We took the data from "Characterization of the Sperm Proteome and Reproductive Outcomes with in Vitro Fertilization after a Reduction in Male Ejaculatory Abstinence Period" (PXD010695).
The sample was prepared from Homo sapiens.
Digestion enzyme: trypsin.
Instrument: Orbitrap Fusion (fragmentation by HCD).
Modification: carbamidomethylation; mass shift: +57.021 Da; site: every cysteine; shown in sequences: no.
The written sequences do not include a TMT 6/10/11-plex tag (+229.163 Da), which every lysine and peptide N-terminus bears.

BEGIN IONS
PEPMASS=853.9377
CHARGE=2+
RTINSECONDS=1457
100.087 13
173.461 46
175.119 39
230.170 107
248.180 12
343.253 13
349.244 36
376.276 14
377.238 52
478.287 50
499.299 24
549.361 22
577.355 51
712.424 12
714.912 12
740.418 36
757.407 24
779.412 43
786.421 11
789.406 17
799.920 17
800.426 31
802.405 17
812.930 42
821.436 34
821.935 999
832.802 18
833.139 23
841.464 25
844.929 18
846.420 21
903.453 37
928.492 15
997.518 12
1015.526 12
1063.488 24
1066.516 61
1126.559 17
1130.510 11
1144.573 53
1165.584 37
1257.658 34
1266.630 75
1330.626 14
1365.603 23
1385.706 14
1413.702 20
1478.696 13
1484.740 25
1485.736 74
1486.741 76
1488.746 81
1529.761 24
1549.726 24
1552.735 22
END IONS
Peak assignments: y1 = 175.119, intact tag = 230.170, a1 = 349.244, b1 = 377.238, b2 = 478.287, y4-CH4SO = 499.299, a3 = 549.361, b3 = 577.355, a4 = 712.424, b4 = 740.418, y7-CH4SO = 802.405, precursor-CH4SO^2+ = 821.935, b5 = 841.464, precursor-H2O^2+ = 844.929, y8-CH4SO = 903.453, b6 = 928.492, b7-H2O = 997.518, b7 = 1015.526, y9-CH4SO = 1066.516, b8-H2O = 1126.559, y9 = 1130.510, b8 = 1144.573, y10-CH4SO = 1165.584, b9 = 1257.658, y11-CH4SO = 1266.630, y11 = 1330.626, b10 = 1385.706
Suggested sequence: FTVYTSSELQM(+15.99)R (0.99)
Monoisotopic mass: 1705.8548 Da; Mass error: +3.5 ppm; Backbone bonds with an ion: 11 of 11; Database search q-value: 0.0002; Protein match: Sperm acrosome membrane-associated protein 1 (SPACA1, Q9HBV2); Organism: Homo sapiens